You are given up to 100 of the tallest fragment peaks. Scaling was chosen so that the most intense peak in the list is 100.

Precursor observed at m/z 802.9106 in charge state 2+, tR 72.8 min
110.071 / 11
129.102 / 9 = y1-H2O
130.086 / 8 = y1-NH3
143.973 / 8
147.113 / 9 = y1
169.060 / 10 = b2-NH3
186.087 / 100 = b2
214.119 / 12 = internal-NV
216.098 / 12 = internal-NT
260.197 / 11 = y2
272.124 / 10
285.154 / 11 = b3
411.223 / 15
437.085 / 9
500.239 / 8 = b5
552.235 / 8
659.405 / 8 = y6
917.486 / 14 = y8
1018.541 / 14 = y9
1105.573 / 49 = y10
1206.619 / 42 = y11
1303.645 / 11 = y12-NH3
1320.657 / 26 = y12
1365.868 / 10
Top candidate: ANVNTSTEETNAILK
Confidence in the match: high
Modified residues: none | Formula: C66H113N19O27 | Calculated monoisotopic mass: 1603.8053 Da | Matched intensity: 84% | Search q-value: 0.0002

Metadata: Metaproteogenomic study of filamentous chemosynthetic microbial biofilms at a shallow-water CO2/H2S gas vent, comparing a young biofilm (grown 4 days on glass slides) with an established filament community on rocks. One sample of each stage was analysed by label-free metaproteomics, with metagenomes used for protein identification. Recorded for this sample: organism: microbial mat metagenome (Epsilon- and Gammaproteobacteria); material: filamentous microbial biofilm; setting: shallow-water marine gas vent, about 3 m depth; extract: total protein, Laemmli buffer and urea, in-gel trypsin digest; method: label-free nanoLC-MS/MS, C18, Q Exactive HF, data-dependent acquisition. For digestion, trypsin was used.